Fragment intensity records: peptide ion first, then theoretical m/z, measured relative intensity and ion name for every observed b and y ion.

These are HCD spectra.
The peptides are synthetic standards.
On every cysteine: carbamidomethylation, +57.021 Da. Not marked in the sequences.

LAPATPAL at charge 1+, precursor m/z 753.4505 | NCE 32
185.128 = 4 b2
203.139 = 7 y2
282.181 = 10 b3
300.192 = 100 y3
353.218 = 8 b4
401.239 = 25 y4
454.266 = 17 b5
551.319 = 24 b6
569.329 = 30 y6

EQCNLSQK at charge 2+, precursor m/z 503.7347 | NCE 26
147.113 = 36 y1
258.108 = 17 b2
275.171 = 15 y2
362.203 = 100 y3
375.184 = 21 y6++
439.213 = 11 y7++
475.287 = 33 y4
589.330 = 35 y5
749.361 = 89 y6

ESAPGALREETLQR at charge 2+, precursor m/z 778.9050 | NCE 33
175.119 = 88 y1
217.082 = 11 b2
288.119 = 5 b3
303.178 = 10 y2
416.262 = 6 y3
466.251 = 3 y7++
517.309 = 33 y4
522.793 = 5 y8++
558.312 = 4 y9++
571.278 = 1 b11++
586.823 = 2 y10++
635.349 = 33 y11++
646.352 = 19 y5
670.868 = 12 y12++
691.849 = 2 b13++
714.384 = 100 y13++
775.394 = 19 y6
782.416 = 7 b8
911.458 = 10 b9
1040.501 = 17 b10
1141.548 = 6 b11
1254.632 = 14 b12
1382.691 = 24 b13

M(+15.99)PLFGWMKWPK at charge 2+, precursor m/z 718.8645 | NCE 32
147.113 = 13 y1
244.166 = 100 y2
245.095 = 35 b2
358.180 = 41 b3
430.245 = 31 y3
438.233 = 2 y6++
466.744 = 3 y7++
504.246 = 2 b8++
505.248 = 10 b4
540.278 = 7 y8++
558.340 = 9 y4
562.269 = 3 b5
596.820 = 7 y9++
645.347 = 17 y10++
748.349 = 4 b6
875.460 = 7 y6
879.389 = 4 b7
932.481 = 39 y7
1007.484 = 4 b8
1079.550 = 37 y8
1192.634 = 14 y9
1289.686 = 6 y10

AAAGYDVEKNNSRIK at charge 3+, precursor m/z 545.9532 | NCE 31
136.074 = 7 Imm-Y
143.081 = 27 b2
147.113 = 7 y1
214.119 = 4 b3
271.140 = 2 b4
430.259 = 2 y7++
494.780 = 4 y8++
544.315 = 10 y9++
601.828 = 18 y10++
617.373 = 2 y5
683.360 = 18 y11++
711.870 = 57 y12++
731.416 = 6 y6
747.389 = 100 y13++
782.908 = 16 y14++
859.511 = 4 y7
988.553 = 5 y8